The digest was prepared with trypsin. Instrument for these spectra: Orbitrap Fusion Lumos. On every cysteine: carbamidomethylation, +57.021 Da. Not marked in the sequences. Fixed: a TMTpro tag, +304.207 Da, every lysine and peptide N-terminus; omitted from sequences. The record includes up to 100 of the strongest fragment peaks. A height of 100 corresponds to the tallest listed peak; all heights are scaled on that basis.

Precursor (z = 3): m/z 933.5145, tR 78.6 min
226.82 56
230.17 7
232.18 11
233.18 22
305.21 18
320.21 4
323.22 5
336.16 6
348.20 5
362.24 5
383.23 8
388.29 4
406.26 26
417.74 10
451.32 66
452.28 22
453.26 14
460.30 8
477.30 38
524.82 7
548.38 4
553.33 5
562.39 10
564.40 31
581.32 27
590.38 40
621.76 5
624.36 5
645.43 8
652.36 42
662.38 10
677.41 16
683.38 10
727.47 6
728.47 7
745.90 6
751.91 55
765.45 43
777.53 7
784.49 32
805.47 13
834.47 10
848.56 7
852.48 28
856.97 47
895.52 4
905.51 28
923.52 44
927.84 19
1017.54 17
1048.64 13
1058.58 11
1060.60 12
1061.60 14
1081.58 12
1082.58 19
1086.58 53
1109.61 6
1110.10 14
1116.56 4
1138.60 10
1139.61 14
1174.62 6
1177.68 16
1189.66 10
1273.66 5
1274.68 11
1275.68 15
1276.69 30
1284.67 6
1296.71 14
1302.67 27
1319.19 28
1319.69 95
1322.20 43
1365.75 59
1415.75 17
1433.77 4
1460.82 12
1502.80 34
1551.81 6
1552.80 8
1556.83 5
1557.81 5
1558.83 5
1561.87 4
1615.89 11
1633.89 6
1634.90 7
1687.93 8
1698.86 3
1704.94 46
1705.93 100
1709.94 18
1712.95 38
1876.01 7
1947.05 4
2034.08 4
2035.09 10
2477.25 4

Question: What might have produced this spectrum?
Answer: FEAISAYPIHGMEEAAGIKR
Chance of being right: 0.90
Alternative assignments: none close

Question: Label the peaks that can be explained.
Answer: 1365.75: y10, 751.91: y11++, 1086.58: b7, 856.97: y13++, 923.52: b6, 765.45: b4, 652.36: b3, 1712.95: y13, 1502.80: y11, 852.48: b5, 905.51: b6-H2O, 581.32: b2, 452.28: b1, 927.84: p-NH3+++, 305.21: intact tag, 1415.75: b10-H2O, 1017.54: y16++, 1177.68: y8, 1296.71: b9, 1048.64: y7, 1615.89: y12, 1058.58: a7, 834.47: b5-H2O, 683.38: y10++, 460.30: y6++, 848.56: y5, 777.53: y4, 1876.01: y14, 524.82: y7++, 745.90: b11++, 1109.61: y18++, 553.33: a2, 624.36: a3, 348.20: internal PIH, 1433.77: b10, 895.52: a6, 2034.08: y16, 1947.05: y15
Likely co-fragmented peptide: TAISQFEGYIK [z=2] - 451.32: y1, 477.30: b2, 564.40: y2, 590.38: b3, 677.41: b4, 727.47: y3, 784.49: y4, 805.47: b5, 1060.60: y6, 1081.58: b7, 1138.60: b8, 1275.68: y8